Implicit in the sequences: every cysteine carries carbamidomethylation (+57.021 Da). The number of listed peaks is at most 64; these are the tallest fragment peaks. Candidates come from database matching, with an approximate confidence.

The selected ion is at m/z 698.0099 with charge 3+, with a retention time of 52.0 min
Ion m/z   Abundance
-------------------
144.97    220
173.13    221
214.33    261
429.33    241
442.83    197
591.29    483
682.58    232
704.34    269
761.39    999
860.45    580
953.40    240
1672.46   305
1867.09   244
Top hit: VNDDEKWM(ox)VVVGISSQGGR
How sure: low, 60%
Also possible: other [low, 40%]
Fragment matches: 591.29 -> y6; 761.39 -> y8; 860.45 -> y9

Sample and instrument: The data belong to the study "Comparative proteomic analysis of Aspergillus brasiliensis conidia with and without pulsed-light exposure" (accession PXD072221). organism=Aspergillus brasiliensis CBS 101740. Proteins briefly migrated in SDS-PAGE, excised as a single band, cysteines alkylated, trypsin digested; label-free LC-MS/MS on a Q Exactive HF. For digestion, trypsin was used. The mass spectrometer was Q Exactive HF.